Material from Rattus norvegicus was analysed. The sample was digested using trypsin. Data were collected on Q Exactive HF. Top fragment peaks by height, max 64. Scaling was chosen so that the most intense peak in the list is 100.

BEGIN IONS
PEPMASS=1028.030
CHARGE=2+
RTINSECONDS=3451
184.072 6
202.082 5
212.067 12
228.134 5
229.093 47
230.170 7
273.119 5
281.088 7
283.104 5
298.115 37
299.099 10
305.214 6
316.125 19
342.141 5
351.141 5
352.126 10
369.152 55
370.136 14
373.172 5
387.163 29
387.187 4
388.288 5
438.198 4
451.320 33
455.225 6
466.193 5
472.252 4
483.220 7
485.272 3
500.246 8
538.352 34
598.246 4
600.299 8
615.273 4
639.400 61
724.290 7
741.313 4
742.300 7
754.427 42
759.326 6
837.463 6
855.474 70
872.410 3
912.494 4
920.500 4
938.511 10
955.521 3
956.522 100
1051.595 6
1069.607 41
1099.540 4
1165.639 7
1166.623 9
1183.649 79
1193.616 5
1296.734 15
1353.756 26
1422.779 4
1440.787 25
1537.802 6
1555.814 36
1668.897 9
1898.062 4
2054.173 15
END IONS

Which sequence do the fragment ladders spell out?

Given a precursor m/z of 1028.030 and a charge of 2+, the neutral mass equals 2054.045 Da.

y fragments, read from the C-terminus, starting with one water and one proton (19.018):
y1 451.320: +432.302 = K(+304.21)
y2 538.352: +87.032 = S
y3 639.400: +101.048 = T
y4 754.427: +115.027 = D
y5 855.474: +101.047 = T
y6 956.522: +101.048 = T
y7 1069.607: +113.085 = L/I
y8 1183.649: +114.042 = N
y9 1296.734: +113.085 = L/I
y10 1353.756: +57.022 = G
y11 1440.787: +87.031 = S
y12 1555.814: +115.027 = D
y13 1668.897: +113.083 = L/I
From the final y ion to the full peptide (MH+): 386.16 = an unassigned stretch

b ladder, read from the N-terminal end, beginning with a proton (1.007):
b2 229.093: +228.086 = a mass that would fit M + P, or N + N
b3 316.125: +87.032 = S
b4 387.163: +71.038 = A
b5 500.246: +113.083 = L/I
b6 615.273: +115.027 = D
b8 759.326: +144.053 = a mass that would fit G + S
b9 872.410: +113.084 = L/I
b11 1099.540: +227.130 = a mass that would fit A + R, or L/I + N, or Q + V

Result: (228.086 Da)SALDSGLNLTTDTSK[TMTpro], incomplete where a mass is shown. L is written for L/I.

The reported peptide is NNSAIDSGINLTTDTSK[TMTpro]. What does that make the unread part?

The gap of 228.086 is NN, calculated 228.086.
Whole peptide: calculated 2054.045 Da, measured 2054.045.

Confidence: 99%
Peak assignments: [(184.072, "int NS-H2O"), (202.082, "int NS"), (212.067, "b2-NH3"), (228.134, "int IN"), (229.093, "b2"), (273.119, "int NSA"), (298.115, "b3-H2O"), (299.099, "b3-NH3"), (305.214, "intact tag"), (316.125, "b3"), (369.152, "b4-H2O"), (370.136, "b4-NH3"), (373.172, "int IDSG"), (387.163, "b4"), (387.187, "int SAID"), (451.320, "y1"), (472.252, "a5"), (483.220, "b5-NH3"), (500.246, "b5"), (538.352, "y2"), (598.246, "b6-NH3"), (615.273, "b6"), (639.400, "y3"), (741.313, "b8-H2O"), (742.300, "b8-NH3"), (754.427, "y4"), (759.326, "b8"), (837.463, "y5-H2O"), (855.474, "y5"), (872.410, "b9"), (938.511, "y6-H2O"), (956.522, "y6"), (1051.595, "y7-H2O"), (1069.607, "y7"), (1099.540, "b11"), (1165.639, "y8-H2O"), (1166.623, "y8-NH3"), (1183.649, "y8"), (1296.734, "y9"), (1353.756, "y10"), (1422.779, "y11-H2O"), (1440.787, "y11"), (1537.802, "y12-H2O"), (1555.814, "y12"), (1668.897, "y13")]